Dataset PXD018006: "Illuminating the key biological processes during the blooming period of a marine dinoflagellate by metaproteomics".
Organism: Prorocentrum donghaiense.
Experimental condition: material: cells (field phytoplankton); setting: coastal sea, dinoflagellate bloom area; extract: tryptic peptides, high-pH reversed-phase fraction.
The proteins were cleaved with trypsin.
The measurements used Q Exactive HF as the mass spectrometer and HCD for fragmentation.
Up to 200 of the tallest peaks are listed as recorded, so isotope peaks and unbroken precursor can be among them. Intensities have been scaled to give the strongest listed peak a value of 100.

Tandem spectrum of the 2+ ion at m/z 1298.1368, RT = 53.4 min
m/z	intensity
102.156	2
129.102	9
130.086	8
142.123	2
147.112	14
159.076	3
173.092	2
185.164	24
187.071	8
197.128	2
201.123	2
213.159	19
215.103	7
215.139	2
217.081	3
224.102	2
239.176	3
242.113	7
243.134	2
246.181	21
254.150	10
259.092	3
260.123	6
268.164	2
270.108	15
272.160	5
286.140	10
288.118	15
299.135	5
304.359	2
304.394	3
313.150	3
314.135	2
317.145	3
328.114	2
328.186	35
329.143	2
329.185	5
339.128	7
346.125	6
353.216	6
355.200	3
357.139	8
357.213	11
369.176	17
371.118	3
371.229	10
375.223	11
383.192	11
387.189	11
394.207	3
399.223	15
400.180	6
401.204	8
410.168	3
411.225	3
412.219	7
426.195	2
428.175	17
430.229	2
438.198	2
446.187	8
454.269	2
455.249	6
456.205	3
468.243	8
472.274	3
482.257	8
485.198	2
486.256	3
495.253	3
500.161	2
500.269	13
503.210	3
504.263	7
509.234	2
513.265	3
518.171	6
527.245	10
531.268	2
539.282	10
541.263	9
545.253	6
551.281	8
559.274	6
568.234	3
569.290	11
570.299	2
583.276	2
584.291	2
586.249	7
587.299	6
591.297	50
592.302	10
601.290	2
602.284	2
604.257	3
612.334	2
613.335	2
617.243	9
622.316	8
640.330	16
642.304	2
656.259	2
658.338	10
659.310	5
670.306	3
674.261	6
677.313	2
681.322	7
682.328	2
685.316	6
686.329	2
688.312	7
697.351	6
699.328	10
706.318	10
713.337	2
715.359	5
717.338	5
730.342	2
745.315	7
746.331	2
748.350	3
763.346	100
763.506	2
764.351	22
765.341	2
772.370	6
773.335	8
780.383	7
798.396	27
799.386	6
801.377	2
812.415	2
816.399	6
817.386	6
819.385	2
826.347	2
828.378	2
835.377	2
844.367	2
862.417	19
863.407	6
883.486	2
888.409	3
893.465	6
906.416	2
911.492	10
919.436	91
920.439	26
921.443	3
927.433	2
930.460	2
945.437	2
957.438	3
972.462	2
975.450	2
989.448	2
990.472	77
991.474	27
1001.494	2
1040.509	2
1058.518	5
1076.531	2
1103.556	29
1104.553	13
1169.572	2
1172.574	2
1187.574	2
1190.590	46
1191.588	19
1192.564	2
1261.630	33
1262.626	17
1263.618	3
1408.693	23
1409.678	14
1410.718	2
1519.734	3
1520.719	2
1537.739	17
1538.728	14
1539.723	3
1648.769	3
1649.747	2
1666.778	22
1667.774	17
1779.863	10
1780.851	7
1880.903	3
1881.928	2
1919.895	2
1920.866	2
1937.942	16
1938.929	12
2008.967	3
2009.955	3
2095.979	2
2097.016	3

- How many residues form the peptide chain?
  Number of residues: 26.

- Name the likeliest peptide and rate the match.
  IVDATSAGTLEEFASLAGVGDSEEVK
Chance of being right: 0.99

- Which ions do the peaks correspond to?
  129.102  y1-H2O
130.086  y1-NH3
147.112  y1
159.076  internal SA
173.092  internal AT
185.164  a2
187.071  internal DA
197.128  internal TL-H2O
201.123  internal SL
213.159  b2
215.103  internal VD
215.139  internal TL
217.081  internal SE
242.113  internal ATS-H2O
243.134  internal LE
246.181  y2
254.150  internal GTL-H2O
259.092  internal EE
260.123  internal ATS
270.108  internal DAT-H2O
272.160  internal GTL
286.140  internal VDA
288.118  internal DAT
317.145  internal TSAG
328.114  internal SEE-H2O
328.186  b3
329.143  internal GVGD
346.125  internal SEE
357.213  y3-H2O
371.229  a4
375.223  y3
387.189  internal VDAT
399.223  b4
401.204  internal GTLE
472.274  a5
482.257  b5-H2O
486.256  y4-H2O
500.269  b5
504.263  y4
569.290  b6-H2O
570.299  b6-H2O 13C
587.299  b6
591.297  y5
592.302  y5 13C
622.316  y13-H2O 2+
640.330  b7-H2O
658.338  b7
688.312  y6-H2O
697.351  b8-H2O
706.318  y6
715.359  b8
763.346  y7
764.351  y7 13C
798.396  b9-H2O
862.417  y8
919.436  y9
920.439  y9 13C
921.443  y9 13C2
972.462  y10-H2O
990.472  y10
991.474  y10 13C
1103.556  y11
1104.553  y11 13C
1169.572  b12-H2O
1172.574  y12-H2O
1187.574  b12
1190.590  y12
1191.588  y12 13C
1261.630  y13
1262.626  y13 13C
1408.693  y14
1519.734  y15-H2O
1520.719  y15-NH3
1537.739  y15
1648.769  y16-H2O
1649.747  y16-NH3
1666.778  y16
1667.774  y16 13C
1779.863  y17
1780.851  y17 13C
1880.903  y18
1937.942  y19
1938.929  y19 13C
2008.967  y20
2009.955  y20 13C
2095.979  y21

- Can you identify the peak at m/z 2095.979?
  The ion at m/z 2095.979 is y21, corresponding to the last 21 residues (SAGTLEEFASLAGVGDSEEVK), charge 1+.

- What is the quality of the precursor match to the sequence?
  The m/z should be 1298.1372 in theory, so the error is -0.3 ppm.